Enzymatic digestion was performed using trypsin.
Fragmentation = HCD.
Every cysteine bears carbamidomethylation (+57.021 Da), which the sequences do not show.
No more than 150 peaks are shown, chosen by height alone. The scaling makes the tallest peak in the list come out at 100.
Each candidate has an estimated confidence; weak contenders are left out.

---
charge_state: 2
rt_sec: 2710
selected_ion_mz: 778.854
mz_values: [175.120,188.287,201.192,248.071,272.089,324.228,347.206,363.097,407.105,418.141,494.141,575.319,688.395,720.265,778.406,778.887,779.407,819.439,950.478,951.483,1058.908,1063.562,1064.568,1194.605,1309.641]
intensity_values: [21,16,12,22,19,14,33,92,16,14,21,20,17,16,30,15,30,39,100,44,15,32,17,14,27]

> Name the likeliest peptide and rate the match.
SCDMIMMILDATR
Estimated confidence: high, 99%

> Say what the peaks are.
175.12 y_1, 347.21 y_3, 575.32 y_5, 688.40 y_6, 819.44 y_7, 950.48 y_8, 1063.56 y_9, 1194.61 y_10, 1309.64 y_11, 248.07 b_2, 363.10 b_3, 494.14 b_4, 720.27 b_6-18, 407.11 internal-CDM, 951.48 y_8 13C, 1064.57 y_9 13C

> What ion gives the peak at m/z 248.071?
m/z 248.071 is assigned as b_2, that is, the first 2 residues (SC), charge 1+.

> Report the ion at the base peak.
mz=950.478; ion=y_8; description=the last 8 residues (MMILDATR), charge 1+

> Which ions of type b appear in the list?
b2, b3 and b4.

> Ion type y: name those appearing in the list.
y1, y3, y5, y6, y7, y8, y9, y10 and y11.